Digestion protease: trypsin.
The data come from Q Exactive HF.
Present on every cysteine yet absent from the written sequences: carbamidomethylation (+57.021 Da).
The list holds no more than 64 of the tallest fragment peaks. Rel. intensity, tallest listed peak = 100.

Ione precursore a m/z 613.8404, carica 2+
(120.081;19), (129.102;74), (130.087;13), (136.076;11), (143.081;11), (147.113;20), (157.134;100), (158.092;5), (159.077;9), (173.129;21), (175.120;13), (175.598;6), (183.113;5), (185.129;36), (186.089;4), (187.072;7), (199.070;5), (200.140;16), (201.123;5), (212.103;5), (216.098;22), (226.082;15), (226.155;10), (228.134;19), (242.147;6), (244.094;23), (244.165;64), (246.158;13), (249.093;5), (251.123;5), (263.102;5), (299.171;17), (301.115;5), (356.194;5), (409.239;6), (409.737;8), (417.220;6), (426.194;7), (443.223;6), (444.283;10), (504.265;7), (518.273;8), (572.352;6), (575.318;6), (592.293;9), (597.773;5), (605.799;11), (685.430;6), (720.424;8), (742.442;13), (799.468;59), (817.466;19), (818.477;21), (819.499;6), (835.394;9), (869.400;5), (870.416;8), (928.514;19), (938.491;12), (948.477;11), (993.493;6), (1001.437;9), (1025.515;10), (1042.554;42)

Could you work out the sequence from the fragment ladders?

Precursor (2+) at m/z 613.8404: neutral mass 1225.666 Da.

Series: y; read from: C-terminus; start: water plus a proton (19.018):
y1 147.113: +128.095 = K
y2 244.165: +97.052 = P
y4 444.283: +200.118 = a gap that could be L/I + S, or T + V
y5 572.352: +128.069 = Q
y6 685.430: +113.078 = L/I
y7 742.442: +57.012 = G
y8 799.468: +57.026 = G
y9 928.514: +129.046 = E
y10 1042.554: +114.040 = N
What is left from the last y ion to MH+: 184.12 = a gap that could be A + L/I

b series, read from the N-terminus, starting from a proton (1.007):
b2 185.129: +184.122 = a gap that could be A + L/I
b3 299.171: +114.042 = N

Together the steps give <gap 184.122>NEGGLQ<gap 200.118>PK, with each open stretch written as its mass. L = Leu or Ile.

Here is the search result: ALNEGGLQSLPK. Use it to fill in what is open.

AL weighs 184.121, for the gap of 184.122.
SL weighs 200.116, for the gap of 200.118.
Total: 1225.667 Da calculated, 1225.666 Da from the precursor.

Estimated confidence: near certain
Matched peaks: 157.134 [a2]; 129.102 [y1-H2O]; 244.165 [y2]; 799.468 [y8]; 1042.554 [y10]; 185.129 [b2]; 244.094 [int. NE]; 216.098 [int. QS]; 173.129 [int. SL-CO]; 147.113 [y1]; 928.514 [y9]; 228.134 [int. LN]; 299.171 [b3]; 200.140 [int. LN-CO]; 226.082 [int. NE-H2O]; 130.087 [y1-NH3]; 742.442 [y7]; 444.283 [y4]; 1025.515 [y10-NH3]; 226.155 [y2-H2O]; 159.077 [int. EG-CO]; 187.072 [int. EG]; 572.352 [y5]; 685.430 [y6]; 201.123 [int. SL]; 301.115 [int. NEG]; 183.113 [int. SL-H2O]; 356.194 [int. GGLQ]